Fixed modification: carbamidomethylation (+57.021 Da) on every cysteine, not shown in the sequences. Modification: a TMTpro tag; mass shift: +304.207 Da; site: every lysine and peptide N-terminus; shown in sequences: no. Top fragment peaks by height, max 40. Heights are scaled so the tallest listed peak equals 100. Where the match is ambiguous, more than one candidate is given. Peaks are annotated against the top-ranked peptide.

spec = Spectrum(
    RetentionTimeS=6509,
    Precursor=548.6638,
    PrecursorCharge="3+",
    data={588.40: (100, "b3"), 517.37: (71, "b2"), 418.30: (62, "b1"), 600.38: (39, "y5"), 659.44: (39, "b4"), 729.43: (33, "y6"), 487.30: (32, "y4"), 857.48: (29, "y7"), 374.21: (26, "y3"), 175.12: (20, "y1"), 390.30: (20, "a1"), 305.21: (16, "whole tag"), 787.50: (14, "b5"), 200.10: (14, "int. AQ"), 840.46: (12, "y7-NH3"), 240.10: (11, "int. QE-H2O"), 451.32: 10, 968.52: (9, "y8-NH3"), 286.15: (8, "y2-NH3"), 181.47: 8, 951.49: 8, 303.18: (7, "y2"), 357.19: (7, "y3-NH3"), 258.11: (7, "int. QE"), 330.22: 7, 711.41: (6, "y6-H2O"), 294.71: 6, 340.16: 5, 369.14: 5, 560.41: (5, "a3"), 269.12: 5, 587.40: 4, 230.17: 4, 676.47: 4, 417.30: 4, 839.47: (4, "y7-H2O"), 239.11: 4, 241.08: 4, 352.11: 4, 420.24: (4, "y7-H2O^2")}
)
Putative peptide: IVAAQQELLAQR
Posterior probability: 0.99
Formula: C66[13C]7H127N19[15N]2O21
Theoretical neutral mass: 1642.9691 Da
Backbone bonds with an ion: 11 of 11
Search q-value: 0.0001
Precursor neutral mass: 1642.970 Da

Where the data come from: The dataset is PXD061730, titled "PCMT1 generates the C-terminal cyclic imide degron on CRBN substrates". Species listed for the study: Homo sapiens and Mus musculus. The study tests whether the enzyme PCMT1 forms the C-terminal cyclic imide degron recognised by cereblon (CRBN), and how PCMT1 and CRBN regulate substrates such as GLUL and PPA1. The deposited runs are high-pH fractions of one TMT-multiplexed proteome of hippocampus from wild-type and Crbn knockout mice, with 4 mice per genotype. Conditions of this sample: run type: fraction series; material: hippocampus; tmt channels: wild type and Crbn knockout mice (4 each); fraction: 14. The digest was prepared with trypsin. MS2 spectra: HCD, acquired on Orbitrap Eclipse.